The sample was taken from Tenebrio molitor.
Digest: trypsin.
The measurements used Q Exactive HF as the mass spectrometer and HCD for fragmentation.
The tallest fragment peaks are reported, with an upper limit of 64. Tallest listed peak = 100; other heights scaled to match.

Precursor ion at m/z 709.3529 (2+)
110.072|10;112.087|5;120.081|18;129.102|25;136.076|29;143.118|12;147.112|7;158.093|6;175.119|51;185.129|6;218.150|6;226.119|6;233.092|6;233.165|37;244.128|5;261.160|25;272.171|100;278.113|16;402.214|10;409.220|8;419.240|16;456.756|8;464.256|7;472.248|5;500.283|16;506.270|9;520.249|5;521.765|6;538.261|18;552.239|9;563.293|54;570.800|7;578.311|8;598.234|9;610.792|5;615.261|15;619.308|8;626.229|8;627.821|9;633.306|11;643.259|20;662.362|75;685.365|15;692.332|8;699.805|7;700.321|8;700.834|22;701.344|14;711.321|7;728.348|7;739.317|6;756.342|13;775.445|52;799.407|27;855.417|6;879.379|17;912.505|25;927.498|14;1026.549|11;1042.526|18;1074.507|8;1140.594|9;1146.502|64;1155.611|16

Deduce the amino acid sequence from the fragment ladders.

Precursor m/z 709.3529 at 2+ works out to 1416.691 Da neutral mass.

y ladder as read from the C-terminus, with water plus a proton (19.018) as the base:
y1 175.119: +156.101 = R
y3 419.240: +244.121 = a gap that could be F + P, or L/I + M
y4 506.270: +87.030 = S
y5 563.293: +57.023 = G
y6 662.362: +99.069 = V
y7 775.445: +113.083 = L/I
y8 912.505: +137.060 = H
y9 1026.549: +114.044 = N
y10 1140.594: +114.045 = N
Last y -> MH+ (whole peptide): 277.10 = a gap that could be N + Y

Reading from the N-terminal end, the b series starts at a proton (1.007):
b2 278.113: +277.106 = a gap that could be N + Y
b? 643.259: +365.146 = an unresolved gap
b? 756.342: +113.083 = L/I
b? 855.417: +99.075 = V

So far the sequence reads <gap 277.106>NNHLVGS<gap 244.121>R, with masses in place of the unread parts. I and L are not distinguished.

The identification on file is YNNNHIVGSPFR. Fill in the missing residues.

YN weighs 277.106, for the gap of 277.106.
PF weighs 244.121, for the gap of 244.121.
The peptide's calculated mass is 1416.690 Da.

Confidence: 99%
Assigned peaks:
110.072,immonium H
112.087,immonium R-NH3
120.081,immonium F
136.076,immonium Y
158.093,y1-NH3
175.119,y1
226.119,VGS-H2O internal
244.128,VGS internal
278.113,b2
402.214,y3-NH3
419.240,y3
456.756,y8++
506.270,y4
563.293,y5
570.800,y10++
615.261,a5
619.308,y11-NH3++
626.229,b5-NH3
627.821,y11++
643.259,b5
662.362,y6
700.834,precursor-NH3++
728.348,a6
739.317,b6-NH3
756.342,b6
775.445,y7
855.417,b7
912.505,y8
1026.549,y9
1140.594,y10
Probable second peptide in the scan: FIIDKNGQPVER (2+), giving b2 261.160, y4 500.283, y6 685.365, y7 799.407, y8 927.498, y9 1042.526, y10 1155.611